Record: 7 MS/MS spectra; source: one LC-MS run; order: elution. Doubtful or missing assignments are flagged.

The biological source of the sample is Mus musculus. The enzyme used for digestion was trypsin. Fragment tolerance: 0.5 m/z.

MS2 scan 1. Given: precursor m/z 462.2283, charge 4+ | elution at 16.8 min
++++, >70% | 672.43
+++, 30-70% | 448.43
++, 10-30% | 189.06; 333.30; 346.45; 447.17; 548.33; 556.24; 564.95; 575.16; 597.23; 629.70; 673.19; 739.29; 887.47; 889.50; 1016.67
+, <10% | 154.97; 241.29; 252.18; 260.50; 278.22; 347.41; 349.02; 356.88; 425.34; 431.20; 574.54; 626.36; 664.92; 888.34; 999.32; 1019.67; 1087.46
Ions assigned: 333.30 = y3 +ASR; 447.17 = y5 +GG; 575.16 = y6 +Q; 672.43 = y7 +P; 887.47 = y9 +SK; 1016.67 = y10 +E; 564.95 = y16^3; 597.23 = y17^3 +P; 154.97 = b2 +GP; 664.92 = y13-H2O^2; 888.34 = y9 isotope
First choice: GPSEETTKESKPQGGASR
Match probability: 90%
Also possible: nothing close
Chemical formula: C74H124N24O31
Precursor mass error: -1.3 ppm
Explained intensity: 48%
Cleavages seen: 8 of 17
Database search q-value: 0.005
Protein: Insulin-like growth factor-binding protein 6 (Igfbp6, P47880)

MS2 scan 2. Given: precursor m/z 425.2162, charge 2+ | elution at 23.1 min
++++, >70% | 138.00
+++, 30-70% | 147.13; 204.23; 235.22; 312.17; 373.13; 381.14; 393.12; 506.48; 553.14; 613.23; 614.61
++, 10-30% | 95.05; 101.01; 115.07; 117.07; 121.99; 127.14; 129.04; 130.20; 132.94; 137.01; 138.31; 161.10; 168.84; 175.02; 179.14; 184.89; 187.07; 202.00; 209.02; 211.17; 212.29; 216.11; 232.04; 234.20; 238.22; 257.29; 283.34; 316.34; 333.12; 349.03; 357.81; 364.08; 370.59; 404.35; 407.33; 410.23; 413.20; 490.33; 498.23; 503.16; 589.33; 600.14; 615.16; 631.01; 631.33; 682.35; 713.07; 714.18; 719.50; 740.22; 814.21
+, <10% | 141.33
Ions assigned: 175.02 = y1 +R; 232.04 = y2 +G; 333.12 = y3 +T; 503.16 = y5 +GL; 631.33 = y6 +Q; 316.34 = y6^2; 600.14 = b6-H2O
First choice: AM(+15.99)QGLTGR
Match probability: 85%
Also possible: nothing close
Chemical formula: C33H60N12O12S
Precursor mass error: +0.5 ppm
Explained intensity: 10%
Cleavages seen: 5 of 7
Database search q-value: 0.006
Protein: Splicing factor U2AF 65 kDa subunit (U2af2, P26369)

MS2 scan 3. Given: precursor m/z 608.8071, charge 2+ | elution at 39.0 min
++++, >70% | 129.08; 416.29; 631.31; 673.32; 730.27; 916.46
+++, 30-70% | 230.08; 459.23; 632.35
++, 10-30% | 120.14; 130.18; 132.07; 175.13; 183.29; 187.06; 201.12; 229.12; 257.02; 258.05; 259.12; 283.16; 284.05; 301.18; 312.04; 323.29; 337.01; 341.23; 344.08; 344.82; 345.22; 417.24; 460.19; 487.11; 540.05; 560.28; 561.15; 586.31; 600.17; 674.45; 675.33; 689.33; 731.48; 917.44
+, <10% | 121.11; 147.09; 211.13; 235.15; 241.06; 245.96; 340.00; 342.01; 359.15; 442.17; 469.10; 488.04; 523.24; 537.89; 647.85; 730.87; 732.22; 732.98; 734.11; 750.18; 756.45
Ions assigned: -
First choice: no peptide assigned

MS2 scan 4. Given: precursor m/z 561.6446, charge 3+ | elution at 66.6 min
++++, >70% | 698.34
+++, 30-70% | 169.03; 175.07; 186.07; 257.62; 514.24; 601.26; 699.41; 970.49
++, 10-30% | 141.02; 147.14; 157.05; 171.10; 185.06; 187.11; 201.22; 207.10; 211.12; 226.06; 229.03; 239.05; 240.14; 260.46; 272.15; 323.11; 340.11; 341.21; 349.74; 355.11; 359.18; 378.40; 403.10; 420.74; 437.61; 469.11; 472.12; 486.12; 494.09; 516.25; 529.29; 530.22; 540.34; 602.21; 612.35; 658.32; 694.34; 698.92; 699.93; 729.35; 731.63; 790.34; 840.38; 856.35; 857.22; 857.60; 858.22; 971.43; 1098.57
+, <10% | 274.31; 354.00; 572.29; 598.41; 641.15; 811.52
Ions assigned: 175.07 = y1 +R; 272.15 = y2 +P; 359.18 = y3 +S; 472.12 = y4 +L; 529.29 = y5 +G; 658.32 = y6 +E; 729.35 = y7 +A; 970.49 = y9 +LQ; 1098.57 = y10 +K; 698.92 = y13^2 +AVQ; 186.07 = b2 +GQ; 157.05 = y1-H2O; 840.38 = y8-NH3; 169.03 = b2-NH3; 340.11 = b4-H2O; 530.22 = y5 isotope; 971.43 = y9 isotope
First choice: GQTAVQKLQAEGLSPR
Match probability: 99%
Also possible: nothing close
Chemical formula: C71H123N23O24
Precursor mass error: +0.5 ppm
Explained intensity: 30%
Cleavages seen: 11 of 15
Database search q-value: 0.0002
Protein: Carbonyl reductase [NADPH] 1 (Cbr1, P48758)

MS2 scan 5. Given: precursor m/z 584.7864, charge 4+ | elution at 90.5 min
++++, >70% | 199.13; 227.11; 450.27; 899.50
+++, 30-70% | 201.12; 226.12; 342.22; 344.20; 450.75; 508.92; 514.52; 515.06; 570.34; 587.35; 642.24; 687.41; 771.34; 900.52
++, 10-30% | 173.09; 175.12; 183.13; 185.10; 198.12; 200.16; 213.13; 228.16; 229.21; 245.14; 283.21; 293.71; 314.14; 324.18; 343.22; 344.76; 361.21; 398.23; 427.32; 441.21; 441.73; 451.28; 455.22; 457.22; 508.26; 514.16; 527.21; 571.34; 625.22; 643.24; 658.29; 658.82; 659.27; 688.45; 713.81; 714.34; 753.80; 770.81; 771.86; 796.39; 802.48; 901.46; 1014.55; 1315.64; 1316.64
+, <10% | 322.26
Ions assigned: 175.12 = y1 +R; 361.21 = y3 +SV; 245.14 = y4^2 +K; 293.71 = y5^2 +P; 687.41 = y6 +T; 802.48 = y7 +D; 899.50 = y8 +P; 450.27 = y8^2; 1014.55 = y9 +D; 1315.64 = y12 +GDE; 658.29 = y12^2; 771.34 = y14^2 +PQ; 514.52 = y14^3; 227.11 = b2 +LL; 342.22 = b3 +D; 455.22 = b4 +L; 570.34 = b5 +D; 796.39 = b7 +PE; 324.18 = b3-H2O; 199.13 = a2; 314.14 = a3; 427.32 = a4; 344.20 = y6^2 or y3-NH3; 571.34 = b5 isotope; 688.45 = y6 isotope; 900.52 = y8 isotope
First choice: LLDLDPEPQGDEDPDTPKSVR
Match probability: 99%
Also possible: nothing close
Chemical formula: C99H158N26O39
Precursor mass error: -0.6 ppm
Explained intensity: 54%
Cleavages seen: 14 of 20
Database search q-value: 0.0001

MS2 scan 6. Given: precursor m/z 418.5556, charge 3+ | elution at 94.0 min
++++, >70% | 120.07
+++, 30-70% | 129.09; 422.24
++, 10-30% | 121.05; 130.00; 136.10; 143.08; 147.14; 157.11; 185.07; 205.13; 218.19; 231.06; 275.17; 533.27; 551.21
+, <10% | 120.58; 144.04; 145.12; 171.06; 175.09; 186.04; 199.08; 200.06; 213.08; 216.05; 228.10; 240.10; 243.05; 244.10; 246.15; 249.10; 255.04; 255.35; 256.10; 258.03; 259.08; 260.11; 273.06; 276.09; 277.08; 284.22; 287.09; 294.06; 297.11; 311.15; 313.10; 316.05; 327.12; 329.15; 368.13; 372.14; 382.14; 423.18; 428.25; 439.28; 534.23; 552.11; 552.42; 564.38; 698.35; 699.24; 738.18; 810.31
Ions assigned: 147.14 = y1 +K; 218.19 = y2 +A; 275.17 = y3 +G; 422.24 = y4 +F; 551.21 = y5 +E; 698.35 = y6 +F; 185.07 = b2 +LA; 284.22 = b3 +V; 428.25 = b5 +GS; 129.09 = y1-H2O; 533.27 = y5-H2O; 157.11 = a2; 120.07 = F immonium; 423.18 = y4 isotope
First choice: LAVGSQFEFGAK
Match probability: 99%
Also possible: nothing close
Chemical formula: C58H88N14O17
Precursor mass error: -0.2 ppm
Explained intensity: 52%
Cleavages seen: 9 of 11
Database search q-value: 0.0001
Protein: Complement factor H (Cfh, P06909)

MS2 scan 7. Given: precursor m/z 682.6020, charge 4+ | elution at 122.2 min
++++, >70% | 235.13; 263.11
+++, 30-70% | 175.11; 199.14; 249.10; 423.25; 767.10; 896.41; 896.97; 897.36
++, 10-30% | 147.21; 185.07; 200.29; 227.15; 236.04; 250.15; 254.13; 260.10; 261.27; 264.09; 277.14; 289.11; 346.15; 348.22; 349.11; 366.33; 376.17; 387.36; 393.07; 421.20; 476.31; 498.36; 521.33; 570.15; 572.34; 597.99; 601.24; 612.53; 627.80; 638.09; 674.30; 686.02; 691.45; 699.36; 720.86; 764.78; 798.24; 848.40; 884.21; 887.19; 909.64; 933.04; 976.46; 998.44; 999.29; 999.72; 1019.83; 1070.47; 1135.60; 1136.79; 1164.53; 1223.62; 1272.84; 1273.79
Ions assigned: 147.21 = y1 +K; 260.10 = y2 +L; 423.25 = y3 +Y; 699.36 = y5 +EF; 998.44 = y8 +SLV; 1135.60 = y9 +H; 896.41 = y14^2; 263.11 = b2 +VY; 376.17 = b3 +L; 691.45 = b6 +LTT; 572.34 = b5-H2O; 1070.47 = b19-H2O^2; 235.13 = a2; 348.22 = a3; 848.40 = y13^2 or b8-NH3; 1136.79 = y9 isotope
First choice: VYLLTTSSAPYC(+57.02)VHHSLVEFYLK
Match probability: 99%
Also possible: nothing close
Chemical formula: C128H191N29O35S
Precursor mass error: +0.4 ppm
Explained intensity: 32%
Cleavages seen: 10 of 22
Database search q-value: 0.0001
Protein: Phospholipase A1 member A (Pla1a, Q8VI78)